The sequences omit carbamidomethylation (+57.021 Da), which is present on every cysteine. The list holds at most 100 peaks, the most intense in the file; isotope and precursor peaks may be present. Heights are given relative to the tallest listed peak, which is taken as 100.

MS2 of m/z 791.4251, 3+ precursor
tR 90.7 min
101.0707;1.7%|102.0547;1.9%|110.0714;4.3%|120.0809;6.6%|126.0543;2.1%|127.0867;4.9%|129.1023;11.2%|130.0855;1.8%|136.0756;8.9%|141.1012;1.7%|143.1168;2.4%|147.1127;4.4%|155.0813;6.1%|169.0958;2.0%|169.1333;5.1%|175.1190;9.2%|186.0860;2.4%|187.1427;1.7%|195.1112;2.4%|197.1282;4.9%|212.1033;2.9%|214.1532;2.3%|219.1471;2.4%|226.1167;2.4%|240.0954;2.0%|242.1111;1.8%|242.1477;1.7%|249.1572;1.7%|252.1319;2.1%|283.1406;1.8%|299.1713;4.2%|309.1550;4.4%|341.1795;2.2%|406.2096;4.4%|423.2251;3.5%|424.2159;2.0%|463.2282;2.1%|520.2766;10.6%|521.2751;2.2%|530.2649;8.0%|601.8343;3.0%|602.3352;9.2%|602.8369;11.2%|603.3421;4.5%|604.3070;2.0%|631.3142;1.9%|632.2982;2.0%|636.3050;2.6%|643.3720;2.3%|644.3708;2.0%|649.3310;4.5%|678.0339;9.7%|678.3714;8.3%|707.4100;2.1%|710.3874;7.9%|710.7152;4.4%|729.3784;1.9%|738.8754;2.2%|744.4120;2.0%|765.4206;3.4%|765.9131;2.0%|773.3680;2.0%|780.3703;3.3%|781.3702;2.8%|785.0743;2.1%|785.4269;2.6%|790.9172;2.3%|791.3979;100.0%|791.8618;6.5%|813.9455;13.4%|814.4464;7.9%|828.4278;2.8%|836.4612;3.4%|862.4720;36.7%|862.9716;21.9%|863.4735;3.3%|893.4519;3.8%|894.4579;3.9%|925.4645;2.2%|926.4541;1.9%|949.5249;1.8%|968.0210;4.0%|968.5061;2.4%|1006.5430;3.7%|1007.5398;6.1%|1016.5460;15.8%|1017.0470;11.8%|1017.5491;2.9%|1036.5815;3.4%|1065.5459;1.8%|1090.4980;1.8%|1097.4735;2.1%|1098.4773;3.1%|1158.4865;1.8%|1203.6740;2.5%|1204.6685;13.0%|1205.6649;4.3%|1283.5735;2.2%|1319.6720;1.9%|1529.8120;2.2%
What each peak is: y(1) +R (175.1190), y(5) (707.4100), y(6) +E (836.4612), y(8) +SL (1036.5815), y(10) +PA (1204.6685), y(10)(2+) (602.8369), y(11) +D (1319.6720), y(13) +PI (1529.8120), y(13)(2+) (765.4206), y(14)(2+) +P (813.9455), y(15)(2+) +P (862.4720), y(17)(2+) +PN (968.0210), y(18)(2+) +P (1016.5460), y(19)(3+) +P (710.3874), b(4) (341.1795), b(7) +PPN (649.3310), y(18)-18(2+) (1007.5398), b(2)-18 (169.0958), b(3)-18 (226.1167), b(7)-18 (631.3142), b(7)-17 (632.2982), prec-18(3+) (785.4269), int(GP-28) (127.0867), int(GP) (155.0813), int(PP) (195.1112), int(PN) (212.1033), int(SGP) (242.1111), int(GPP) (252.1319), int(PPN) (309.1550), int(PPPN) (406.2096), int(PPID) (423.2251), int(PPPID) (520.2766), immonium E (102.0547), immonium F (120.0809), int(PPPID) iso1 (521.2751), y(10)(2+) iso1 (603.3421), y(19)(3+) iso1 (710.7152), y(14)(2+) iso1 (814.4464), y(15)(2+) iso1 (862.9716), y(15)(2+) iso2 (863.4735), y(18)(2+) iso1 (1017.0470), y(18)(2+) iso2 (1017.5491), y(10) iso1 (1205.6649)
ID: VSGPPPNPPPIDPASLEEFKKR (very high)
PTMs: none
Elemental formula: C108H170N28O32
Monoisotopic mass: 2371.2536 Da
Explained intensity: 48%
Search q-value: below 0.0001
Taxon: Mus musculus
Observed mass: 2371.253 Da

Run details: The sample derives from Mus musculus. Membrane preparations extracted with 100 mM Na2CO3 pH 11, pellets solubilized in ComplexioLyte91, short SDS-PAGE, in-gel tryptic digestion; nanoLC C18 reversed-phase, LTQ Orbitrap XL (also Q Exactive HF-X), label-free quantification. Sample conditions: genotype: wild type; material: lung; extract: integral membrane fraction (carbonate-extracted); time: adult. Digestion enzyme: trypsin.